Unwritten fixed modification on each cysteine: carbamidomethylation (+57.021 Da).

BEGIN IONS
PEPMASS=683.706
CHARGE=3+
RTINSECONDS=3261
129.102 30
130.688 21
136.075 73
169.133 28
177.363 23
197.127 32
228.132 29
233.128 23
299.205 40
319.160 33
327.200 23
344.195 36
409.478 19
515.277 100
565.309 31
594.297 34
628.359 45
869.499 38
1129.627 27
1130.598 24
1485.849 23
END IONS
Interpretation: IGGVPVFYSPYLQLPVGDK
P(correct): 90%
PTMs: none; Molecular formula: C99H149N21O26; Monoisotopic mass: 2048.0983 Da; Matched intensity: 77%; Backbone bonds with an ion: 7 of 18; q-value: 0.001; Measured neutral mass: 2048.096 Da
Annotated peaks:
- 129.10: y1-H2O
- 136.08: imm(Y)
- 169.13: int. VP-CO
- 197.13: int. VP
- 228.13: b3
- 299.21: a4
- 319.16: y3
- 327.20: b4
- 344.20: int. PVF
- 515.28: y5
- 565.31: y10^2
- 628.36: y6
- 869.50: y8
- 1129.63: y10

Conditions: Proteolysis was carried out with trypsin. The peptide ions were fragmented by HCD; the mass spectrometer was Orbitrap Exploris 480.